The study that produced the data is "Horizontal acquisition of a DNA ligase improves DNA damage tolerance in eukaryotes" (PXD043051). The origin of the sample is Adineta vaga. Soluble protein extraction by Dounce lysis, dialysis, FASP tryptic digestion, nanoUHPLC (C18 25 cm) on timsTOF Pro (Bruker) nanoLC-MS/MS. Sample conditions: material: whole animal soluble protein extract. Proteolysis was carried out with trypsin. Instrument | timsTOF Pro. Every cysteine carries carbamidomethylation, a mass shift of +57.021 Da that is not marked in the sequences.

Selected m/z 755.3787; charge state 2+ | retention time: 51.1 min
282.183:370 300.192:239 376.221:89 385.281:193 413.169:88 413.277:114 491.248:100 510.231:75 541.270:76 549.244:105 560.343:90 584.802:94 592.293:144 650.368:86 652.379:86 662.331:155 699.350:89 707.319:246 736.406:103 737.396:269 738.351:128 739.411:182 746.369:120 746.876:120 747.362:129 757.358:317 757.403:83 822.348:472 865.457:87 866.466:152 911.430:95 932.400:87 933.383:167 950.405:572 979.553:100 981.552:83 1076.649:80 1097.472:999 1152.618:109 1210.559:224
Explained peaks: y3 +QTK at 376.221 | y4 +D at 491.248 | y5 +T at 592.293 | y6 +D at 707.319 | y7 +D at 822.348 | y8 +Q at 950.405 | y9 +F at 1097.472 | y9++ at 549.244 | y10 +I at 1210.559 | y11++ +L at 662.331 | b3 +VSL at 300.192 | b4 +I at 413.277 | b5 +F at 560.343 | y8-H2O at 932.400 | y8-NH3 at 933.383 | b3-H2O at 282.183 | a4 at 385.281 | p-H2O++ at 746.369 | p-H2O++ iso1 at 746.876
Peptide call: VSLIFQDDTDQTK, near certain, 99%
Formula: C65H104N16O25; Intensity explained: 65%; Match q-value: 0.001; Neutral mass: 1508.743 Da; Specificity: one end was not made by the enzyme